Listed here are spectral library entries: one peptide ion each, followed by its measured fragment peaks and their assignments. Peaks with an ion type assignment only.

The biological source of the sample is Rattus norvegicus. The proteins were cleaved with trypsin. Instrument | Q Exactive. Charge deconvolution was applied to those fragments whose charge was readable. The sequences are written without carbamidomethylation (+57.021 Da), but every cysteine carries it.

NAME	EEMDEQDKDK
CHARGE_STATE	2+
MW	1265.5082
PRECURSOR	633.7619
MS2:
101.072 [6] (Imm-Q)
102.055 [34] (a1)
104.053 [100] (Imm-M)
129.102 [49] (y1-18)
130.086 [16] (y1-17)
147.113 [41] (y1)
219.079 [6] (internal-MD-28)
231.097 [77] (a2)
241.081 [45] (b2-18)
244.092 [8] (internal-QD)
244.129 [19] (y2-18)
245.077 [23] (internal-DE)
245.112 [6] (y2-17)
247.074 [35] (internal-MD)
259.092 [51] (b2)
262.139 [30] (y2)
358.104 [6] (internal-EMD-18)
359.156 [8] (internal-DKD)
372.125 [22] (b3-18)
372.225 [6] (y3-18)
372.678 [6] (y6-18(2+))
376.117 [6] (internal-EMD)
390.234 [37] (y3)
439.196 [10] (y7(2+))
487.150 [20] (b4-18)
504.719 [14] (y8(2+))
505.266 [23] (y4)
569.248 [5] (y9(2+))
615.303 [10] (y5-18)
616.292 [23] (y5-17)
744.349 [18] (y6-18)
745.336 [4] (y6-17)
762.361 [41] (y6)
859.376 [7] (y7-18)
877.391 [71] (y7)
990.420 [7] (y8-18)
991.402 [5] (y8-17)
1008.426 [53] (y8)
1119.458 [17] (y9-18)
Match confidence: very high

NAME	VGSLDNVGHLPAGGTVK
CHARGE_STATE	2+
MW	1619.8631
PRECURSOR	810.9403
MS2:
129.102 [24] (a2)
130.086 [21] (y1-17)
147.112 [25] (y1)
157.097 [8] (b2)
159.076 [3] (internal-GT)
169.096 [6] (internal-PA)
173.128 [7] (internal-SL-28)
183.112 [4] (internal-SL-18)
195.088 [5] (internal-GH)
201.122 [6] (internal-SL)
226.118 [8] (b3-18)
228.171 [4] (y2-18)
229.119 [4] (internal-LD)
244.129 [17] (b3)
246.181 [15] (y2)
283.139 [5] (internal-PAGG)
308.172 [5] (internal-GHL)
329.145 [5] (internal-DNV)
329.218 [8] (y3-18)
339.203 [4] (b4-18)
347.230 [3] (y3)
373.172 [4] (internal-GSLD)
384.185 [5] (internal-PAGGT)
404.250 [4] (y4)
454.227 [4] (b5-18)
461.271 [10] (y5)
472.236 [4] (b5)
483.257 [4] (internal-PAGGTV)
532.307 [5] (y6)
568.265 [4] (b6-18)
569.255 [11] (b6-17)
586.289 [5] (b6)
611.350 [11] (y7-18)
629.361 [100] (y7)
632.829 [6] (y13(2+))
668.323 [4] (b7-17)
685.356 [6] (b7)
689.377 [5] (y14(2+))
742.448 [28] (y8)
752.397 [4] (y16-18(2+))
761.402 [9] (y16(2+))
851.437 [14] (a9)
879.425 [12] (b9)
936.523 [53] (y10)
964.524 [10] (a10)
992.517 [22] (b10)
1035.595 [8] (y11)
1149.636 [10] (y12)
1247.639 [4] (y13-17)
1264.662 [13] (y13)
1357.677 [4] (b15-18)
Match confidence: very high

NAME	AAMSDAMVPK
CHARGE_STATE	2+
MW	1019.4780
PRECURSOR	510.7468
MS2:
72.081 [20] (Imm-V)
84.081 [34] (Imm-K-17)
88.040 [5] (Imm-D)
101.108 [4] (Imm-K)
104.053 [100] (Imm-M)
115.087 [49] (a2)
129.102 [31] (y1-18)
130.087 [18] (y1-17)
143.081 [26] (b2)
147.113 [29] (y1)
226.155 [11] (y2-18)
244.165 [80] (y2)
274.101 [20] (internal-SDA)
318.110 [5] (internal-DAM)
343.234 [6] (y3)
405.143 [30] (internal-AMSD)
417.177 [4] (internal-DAMV)
545.312 [4] (y5)
747.369 [14] (y7)
878.405 [6] (y8)
Match confidence: very high